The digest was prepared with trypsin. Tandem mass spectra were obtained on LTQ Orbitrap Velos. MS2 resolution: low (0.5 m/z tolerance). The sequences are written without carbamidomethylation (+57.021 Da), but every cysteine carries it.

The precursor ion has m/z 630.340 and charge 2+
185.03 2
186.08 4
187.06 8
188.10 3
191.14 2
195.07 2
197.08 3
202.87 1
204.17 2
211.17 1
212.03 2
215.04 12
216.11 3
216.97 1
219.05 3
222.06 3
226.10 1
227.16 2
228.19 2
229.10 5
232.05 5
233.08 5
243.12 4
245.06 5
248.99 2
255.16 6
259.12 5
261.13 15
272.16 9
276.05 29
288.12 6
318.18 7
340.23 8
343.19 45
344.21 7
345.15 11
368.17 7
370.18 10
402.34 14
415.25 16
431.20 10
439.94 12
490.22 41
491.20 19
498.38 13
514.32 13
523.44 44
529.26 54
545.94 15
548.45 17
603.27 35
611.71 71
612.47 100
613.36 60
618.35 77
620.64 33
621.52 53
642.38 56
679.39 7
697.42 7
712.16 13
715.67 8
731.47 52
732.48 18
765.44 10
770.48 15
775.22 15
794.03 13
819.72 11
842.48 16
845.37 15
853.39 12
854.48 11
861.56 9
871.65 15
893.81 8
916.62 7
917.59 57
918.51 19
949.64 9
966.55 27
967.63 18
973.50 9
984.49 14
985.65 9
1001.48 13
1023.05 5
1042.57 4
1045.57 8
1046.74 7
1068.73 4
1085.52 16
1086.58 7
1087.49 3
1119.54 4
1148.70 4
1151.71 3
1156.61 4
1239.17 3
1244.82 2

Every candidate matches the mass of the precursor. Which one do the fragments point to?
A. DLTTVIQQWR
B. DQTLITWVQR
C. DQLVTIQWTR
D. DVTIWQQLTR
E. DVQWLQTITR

E, which is DVQWLQTITR. In terms of matched b and y ions, the counts are 4 for A, 3 for B, 4 for C, 7 for D and 15 for E.

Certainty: 99%
Annotation: 618.35: y5; 917.59: y7; 642.38: b5; 529.26: b4; 621.52: parent-H2O^2; 731.47: y6; 343.19: b3; 523.44: y8^2; 490.22: y4; 276.05: y2; 966.55: b8-H2O; 918.51: y7 13C; 491.20: y4 13C; 732.48: y6 13C; 967.63: b8-H2O 13C; 1085.52: b9; 770.48: b6; 984.49: b8; 215.04: b2; 853.39: b7-H2O; 985.65: b8 13C; 1045.57: y8; 187.06: a2; 1086.58: b9 13C; 259.12: y2-NH3; 197.08: b2-H2O